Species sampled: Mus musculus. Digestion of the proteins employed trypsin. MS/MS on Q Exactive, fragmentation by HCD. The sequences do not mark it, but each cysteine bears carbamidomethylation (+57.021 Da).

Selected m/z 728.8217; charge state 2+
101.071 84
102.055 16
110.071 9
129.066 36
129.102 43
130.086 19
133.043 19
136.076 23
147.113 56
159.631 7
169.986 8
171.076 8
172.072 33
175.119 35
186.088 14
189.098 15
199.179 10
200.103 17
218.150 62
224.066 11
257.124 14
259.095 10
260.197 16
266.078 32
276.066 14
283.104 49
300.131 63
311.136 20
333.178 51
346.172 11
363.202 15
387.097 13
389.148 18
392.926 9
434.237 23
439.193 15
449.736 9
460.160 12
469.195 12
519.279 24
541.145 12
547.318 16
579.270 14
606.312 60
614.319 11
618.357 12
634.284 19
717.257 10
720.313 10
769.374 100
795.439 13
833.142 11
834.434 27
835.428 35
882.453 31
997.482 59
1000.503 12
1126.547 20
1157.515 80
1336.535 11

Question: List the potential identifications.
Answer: NGQCDLYSSVDAK (prob. 99%)

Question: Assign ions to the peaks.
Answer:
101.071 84 Imm-Q
102.055 16 n/a
110.071 9 n/a
129.066 36 n/a
129.102 43 y1-H2O
130.086 19 y1-NH3
133.043 19 Imm-C(cam)
136.076 23 Imm-Y
147.113 56 y1
159.631 7 n/a
169.986 8 n/a
171.076 8 n/a
172.072 33 b2
175.119 35 n/a
186.088 14 int GQ
189.098 15 n/a
199.179 10 n/a
200.103 17 n/a
218.150 62 y2
224.066 11 n/a
257.124 14 n/a
259.095 10 n/a
260.197 16 n/a
266.078 32 n/a
276.066 14 int CD
283.104 49 b3-NH3
300.131 63 b3
311.136 20 n/a
333.178 51 y3
346.172 11 n/a
363.202 15 n/a
387.097 13 n/a
389.148 18 int CDL
392.926 9 n/a
434.237 23 n/a
439.193 15 n/a
449.736 9 n/a
460.160 12 b4
469.195 12 n/a
519.279 24 y5
541.145 12 n/a
547.318 16 n/a
579.270 14 n/a
606.312 60 y6
614.319 11 n/a
618.357 12 n/a
634.284 19 y11-H2O++
717.257 10 n/a
720.313 10 p-NH3++
769.374 100 y7
795.439 13 n/a
833.142 11 n/a
834.434 27 n/a
835.428 35 n/a
882.453 31 y8
997.482 59 y9
1000.503 12 n/a
1126.547 20 n/a
1157.515 80 y10
1336.535 11 n/a

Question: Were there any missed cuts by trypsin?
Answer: No missed sites.

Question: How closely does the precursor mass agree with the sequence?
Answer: The m/z calculates to 728.8223, so the error is -0.8 ppm.